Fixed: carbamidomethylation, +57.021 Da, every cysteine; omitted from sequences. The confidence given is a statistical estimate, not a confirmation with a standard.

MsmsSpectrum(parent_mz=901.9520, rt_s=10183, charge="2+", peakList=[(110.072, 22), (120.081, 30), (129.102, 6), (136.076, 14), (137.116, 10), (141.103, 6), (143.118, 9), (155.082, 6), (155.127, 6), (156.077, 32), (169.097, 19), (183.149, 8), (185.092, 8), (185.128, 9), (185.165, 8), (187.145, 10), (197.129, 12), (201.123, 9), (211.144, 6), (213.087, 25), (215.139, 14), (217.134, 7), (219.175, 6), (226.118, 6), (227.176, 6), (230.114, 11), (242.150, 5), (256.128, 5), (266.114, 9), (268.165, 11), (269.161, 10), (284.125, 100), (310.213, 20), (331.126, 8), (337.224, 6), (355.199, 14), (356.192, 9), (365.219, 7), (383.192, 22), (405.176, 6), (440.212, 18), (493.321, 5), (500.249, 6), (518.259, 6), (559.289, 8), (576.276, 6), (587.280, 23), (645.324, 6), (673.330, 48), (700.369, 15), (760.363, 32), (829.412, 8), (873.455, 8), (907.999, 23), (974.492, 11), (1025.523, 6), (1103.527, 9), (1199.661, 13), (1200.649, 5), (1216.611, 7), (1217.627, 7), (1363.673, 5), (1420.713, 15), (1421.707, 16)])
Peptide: DPAVGFLETISPGYSIH, 99%
Modified residues: none
Explained intensity: 75%
Bond coverage: 14 of 16
Protein: Lysosomal acid glucosylceramidase (GBA1, P04062)
Residues: 513-529
Taxon: Homo sapiens
Observed mass: 1801.889 Da
Order not shown by the fragments: D1-P2, G13-Y14
What each peak is:
ion	m/z
Imm-H	110.072
Imm-F	120.081
Imm-Y	136.076
int. PA-CO	141.103
int. PG	155.082
y1	156.077
int. PA	169.097
a2	185.092
int. TI-CO	187.145
int. TI-H2O	197.129
int. IS	201.123
b2	213.087
int. TI	215.139
a3	256.128
b3-H2O	266.114
int. PAV	268.165
y2	269.161
b3	284.125
a4	355.199
y3	356.192
b4	383.192
int. SPGY	405.176
b5	440.212
int. PGYSI	518.259
a6	559.289
y5	576.276
b6	587.280
y6	673.330
b7	700.369
y7	760.363
b8	829.412
y8	873.455
y9	974.492
b10-H2O	1025.523
y10	1103.527
y11	1216.611
y12	1363.673
y13	1420.713
y13 13C	1421.707

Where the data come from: Species: Homo sapiens. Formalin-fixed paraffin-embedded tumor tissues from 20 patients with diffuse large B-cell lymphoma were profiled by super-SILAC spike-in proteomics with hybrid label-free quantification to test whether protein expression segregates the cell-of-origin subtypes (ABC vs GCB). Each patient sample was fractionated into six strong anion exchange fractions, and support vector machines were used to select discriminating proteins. Sample details: material: formalin-fixed paraffin-embedded tumor tissue; clinical group: diffuse large B-cell lymphoma; mixed: patient tumor and super-SILAC cell line standard; extract: tryptic peptides, strong anion exchange fractionation. Fragmentation used: HCD.